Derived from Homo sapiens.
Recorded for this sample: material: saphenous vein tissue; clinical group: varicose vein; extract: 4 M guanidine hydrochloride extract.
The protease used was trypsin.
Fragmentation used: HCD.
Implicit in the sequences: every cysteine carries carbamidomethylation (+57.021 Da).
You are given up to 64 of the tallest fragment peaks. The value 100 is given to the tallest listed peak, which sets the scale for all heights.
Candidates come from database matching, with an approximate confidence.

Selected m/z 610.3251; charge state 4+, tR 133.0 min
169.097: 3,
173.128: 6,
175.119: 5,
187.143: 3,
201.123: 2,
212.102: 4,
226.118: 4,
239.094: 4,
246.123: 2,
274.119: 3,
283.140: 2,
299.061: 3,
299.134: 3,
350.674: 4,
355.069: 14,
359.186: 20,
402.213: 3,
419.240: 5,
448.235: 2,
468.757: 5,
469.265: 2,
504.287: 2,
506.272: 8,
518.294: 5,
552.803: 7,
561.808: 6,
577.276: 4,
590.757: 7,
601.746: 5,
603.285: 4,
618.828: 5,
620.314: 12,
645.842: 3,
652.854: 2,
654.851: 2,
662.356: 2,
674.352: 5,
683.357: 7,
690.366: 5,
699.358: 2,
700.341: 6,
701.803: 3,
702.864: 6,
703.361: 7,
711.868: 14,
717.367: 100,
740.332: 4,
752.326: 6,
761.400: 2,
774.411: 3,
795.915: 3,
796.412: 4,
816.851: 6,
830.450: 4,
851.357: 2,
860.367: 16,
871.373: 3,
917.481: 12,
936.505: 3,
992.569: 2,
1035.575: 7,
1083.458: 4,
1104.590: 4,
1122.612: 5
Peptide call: [Carbamyl]-KPVKHTAMVSWGGVSIPNSPFR (confident, 99%)
Mods: carbamylation on the N-terminus | Chemical formula: C110H172N32O29S | Precursor error: +1.0 ppm | Matched intensity: 72% | Bond coverage: 13 of 21 | Protein: Filamin-A (FLNA, P21333) | Residues: 739-760
Labelled peaks: 717.367 -> y6; 359.186 -> y6^2+; 711.868 -> b13^2+; 620.314 -> y5; 917.481 -> y8; 506.272 -> y4; 552.803 -> b10-H2O^2+; 683.357 -> b12^2+; 703.361 -> b13-NH3^2+; 1035.575 -> b9; 561.808 -> b10^2+; 700.341 -> y6-NH3; 173.128 -> int(SI-CO); 702.864 -> b13-H2O^2+; 674.352 -> b12-H2O^2+; 175.119 -> y1; 468.757 -> b8^2+; 518.294 -> b9^2+; 1122.612 -> b10; 419.240 -> y3; 796.412 -> b15-NH3^2+; 350.674 -> y6-NH3^2+; 212.102 -> int(PN); 1104.590 -> b10-H2O; 830.450 -> y7; 603.285 -> y5-NH3; 402.213 -> y3-NH3; 936.505 -> b8; 645.842 -> b11-H2O^2+; 795.915 -> b15-H2O^2+; 299.134 -> int(PNS); 274.119 -> int(SW); 654.851 -> b11^2+; 761.400 -> b14^2+; 201.123 -> int(SI); 699.358 -> y6-H2O; 246.123 -> int(SW-CO)